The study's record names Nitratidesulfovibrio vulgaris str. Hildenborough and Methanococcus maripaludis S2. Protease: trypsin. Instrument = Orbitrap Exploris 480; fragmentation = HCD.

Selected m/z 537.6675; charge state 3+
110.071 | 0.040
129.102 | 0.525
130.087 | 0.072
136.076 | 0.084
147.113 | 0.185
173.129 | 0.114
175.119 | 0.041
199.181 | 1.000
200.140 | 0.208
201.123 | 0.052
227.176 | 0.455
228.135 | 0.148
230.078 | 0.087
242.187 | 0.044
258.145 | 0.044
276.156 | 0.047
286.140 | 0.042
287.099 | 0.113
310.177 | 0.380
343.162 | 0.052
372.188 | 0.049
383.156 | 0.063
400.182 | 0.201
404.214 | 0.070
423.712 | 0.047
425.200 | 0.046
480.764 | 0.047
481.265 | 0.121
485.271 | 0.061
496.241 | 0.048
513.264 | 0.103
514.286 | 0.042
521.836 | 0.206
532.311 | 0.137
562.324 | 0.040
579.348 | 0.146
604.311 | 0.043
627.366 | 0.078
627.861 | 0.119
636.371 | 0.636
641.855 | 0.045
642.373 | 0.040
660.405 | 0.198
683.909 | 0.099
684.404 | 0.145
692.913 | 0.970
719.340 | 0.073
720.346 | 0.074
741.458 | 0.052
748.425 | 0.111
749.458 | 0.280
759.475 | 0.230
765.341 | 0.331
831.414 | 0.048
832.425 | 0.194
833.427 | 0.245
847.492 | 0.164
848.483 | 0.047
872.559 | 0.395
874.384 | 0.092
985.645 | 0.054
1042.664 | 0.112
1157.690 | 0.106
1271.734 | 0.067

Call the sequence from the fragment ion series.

With a charge of 3+, the precursor at m/z 537.6675 amounts to 1609.981 Da as a neutral molecule.

y series (read from the C-terminus; start 19.018, water plus a proton):
y1 147.113: +128.095 = K
y2 276.156: +129.043 = E
y3 404.214: +128.058 = Q
y4 532.311: +128.097 = K
y5 660.405: +128.094 = K
y6 759.475: +99.070 = V
y7 872.559: +113.084 = L/I
y8 985.645: +113.086 = L/I
y9 1042.664: +57.019 = G
y10 1157.690: +115.026 = D
y11 1271.734: +114.044 = N
How far from the last y ion to MH+? 339.25 = a gap, left open

These steps get as far as [gap 339.25]NDGLLVKKQEK, leaving the gaps open. Mass does not tell L from I, so L stands for either.

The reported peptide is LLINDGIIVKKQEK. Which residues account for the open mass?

339.25 Da is LLI, whose residues add up to 339.252.
Peptide mass: 1609.977 Da (calculated).

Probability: 99%
Peak identities:
129.102	y(1)-H2O
130.087	y(1)-NH3
147.113	y(1)
199.181	a(2)
200.140	internal IN-CO
227.176	b(2)
228.135	internal IN
230.078	internal ND
258.145	y(2)-H2O
276.156	y(2)
286.140	internal DGI
287.099	internal NDG
343.162	internal IND
400.182	internal INDG
404.214	y(3)
521.836	y(9)++
532.311	y(4)
579.348	y(10)++
627.366	y(11)-H2O++
627.861	y(11)-NH3++
636.371	y(11)++
660.405	y(5)
683.909	y(12)-H2O++
684.404	y(12)-NH3++
692.913	y(12)++
741.458	y(6)-H2O
749.458	y(13)++
759.475	y(6)
872.559	y(7)
985.645	y(8)
1042.664	y(9)
1157.690	y(10)
1271.734	y(11)